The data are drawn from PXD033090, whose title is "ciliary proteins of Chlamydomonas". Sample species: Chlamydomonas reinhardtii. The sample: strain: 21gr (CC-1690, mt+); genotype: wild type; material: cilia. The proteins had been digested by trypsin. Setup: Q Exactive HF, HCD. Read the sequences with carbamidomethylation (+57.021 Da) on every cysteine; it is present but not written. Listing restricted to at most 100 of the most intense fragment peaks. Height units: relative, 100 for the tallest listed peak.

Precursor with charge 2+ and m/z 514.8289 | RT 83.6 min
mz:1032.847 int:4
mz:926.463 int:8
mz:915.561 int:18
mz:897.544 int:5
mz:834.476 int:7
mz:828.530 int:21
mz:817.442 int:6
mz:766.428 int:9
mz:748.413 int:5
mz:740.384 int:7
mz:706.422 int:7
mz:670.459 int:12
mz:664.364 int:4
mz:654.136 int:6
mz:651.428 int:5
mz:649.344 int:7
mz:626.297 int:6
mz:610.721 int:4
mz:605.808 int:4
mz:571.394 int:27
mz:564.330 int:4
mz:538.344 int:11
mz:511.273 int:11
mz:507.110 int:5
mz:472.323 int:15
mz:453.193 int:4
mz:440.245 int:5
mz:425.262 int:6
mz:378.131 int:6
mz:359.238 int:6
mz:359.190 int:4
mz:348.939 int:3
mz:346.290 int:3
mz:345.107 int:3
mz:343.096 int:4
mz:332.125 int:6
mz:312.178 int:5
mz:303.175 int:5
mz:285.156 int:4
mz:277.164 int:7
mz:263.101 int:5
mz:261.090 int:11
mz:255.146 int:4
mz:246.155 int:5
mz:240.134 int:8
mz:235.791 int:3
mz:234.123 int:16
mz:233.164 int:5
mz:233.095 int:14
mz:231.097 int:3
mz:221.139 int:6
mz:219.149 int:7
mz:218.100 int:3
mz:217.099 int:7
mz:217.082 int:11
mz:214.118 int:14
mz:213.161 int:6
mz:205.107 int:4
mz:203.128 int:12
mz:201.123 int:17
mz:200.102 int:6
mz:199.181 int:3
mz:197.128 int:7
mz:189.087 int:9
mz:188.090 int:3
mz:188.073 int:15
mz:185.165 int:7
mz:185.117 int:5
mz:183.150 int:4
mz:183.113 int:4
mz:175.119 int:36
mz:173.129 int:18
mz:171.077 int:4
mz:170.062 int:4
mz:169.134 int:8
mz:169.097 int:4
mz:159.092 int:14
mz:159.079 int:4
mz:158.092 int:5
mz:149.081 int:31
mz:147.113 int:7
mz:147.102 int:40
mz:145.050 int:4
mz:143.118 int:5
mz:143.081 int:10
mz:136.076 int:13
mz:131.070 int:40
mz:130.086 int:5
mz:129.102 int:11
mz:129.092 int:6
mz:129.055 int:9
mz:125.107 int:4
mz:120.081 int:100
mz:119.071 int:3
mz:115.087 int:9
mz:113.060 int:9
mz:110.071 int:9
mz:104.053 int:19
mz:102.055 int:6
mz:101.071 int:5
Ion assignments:
175.119  y1 +R
246.155  y2 +A
359.238  y3 +L
472.323  y4 +L
571.394  y5 +V
670.459  y6 +V
828.530  y8 +GT
915.561  y9 +S
201.123  b2 +LS
359.190  b4 +GT
158.092  y1-NH3
897.544  y9-H2O
183.113  b2-H2O
240.134  b3-H2O
440.245  b5-H2O
173.129  a2
Best candidate: LSGTVVLLAR, almost certain
Chemical formula: C46H85N13O13; Error: +4.1 ppm; Bonds covered: 8 of 9; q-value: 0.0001; Protein: TIR domain-containing protein (CHLRE_06g278186v5, A0A2K3DP27); Neutral mass: 1027.643 Da; Order taken from the database: G3-T4
Likely co-fragmented peptide: MEAAAAAWLDAHGAR, 3+, precursor 514.25. Ions: b2 261.090, y3 303.175, b3 332.125, y5 511.273, y6 626.297